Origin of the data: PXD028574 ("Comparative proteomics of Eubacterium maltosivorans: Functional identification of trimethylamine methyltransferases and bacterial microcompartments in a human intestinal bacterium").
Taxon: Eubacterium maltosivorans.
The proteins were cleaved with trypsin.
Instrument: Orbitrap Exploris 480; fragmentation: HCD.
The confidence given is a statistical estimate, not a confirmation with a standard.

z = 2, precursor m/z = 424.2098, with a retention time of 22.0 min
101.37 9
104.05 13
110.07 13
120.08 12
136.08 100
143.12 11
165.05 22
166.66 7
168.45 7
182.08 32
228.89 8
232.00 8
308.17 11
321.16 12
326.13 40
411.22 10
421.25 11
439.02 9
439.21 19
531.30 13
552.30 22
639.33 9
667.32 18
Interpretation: MGHLLNY
Match confidence: 0.95
Other contenders: -
PTMs: none | Explained intensity: 65% | Protein's organism: Eubacterium maltosivorans | Residues whose order the peaks leave open: M1-H3
Explained peaks:
101.37 9 unknown
104.05 13 Imm-M
110.07 13 Imm-H
120.08 12 unknown
136.08 100 Imm-Y
143.12 11 unknown
165.05 22 unknown
166.66 7 unknown
168.45 7 unknown
182.08 32 y(1)
228.89 8 unknown
232.00 8 unknown
308.17 11 internal GHL
321.16 12 unknown
326.13 40 b(3)
411.22 10 a(4)
421.25 11 internal GHLL
439.02 9 unknown
439.21 19 b(4)
531.30 13 unknown
552.30 22 b(5)
639.33 9 unknown
667.32 18 unknown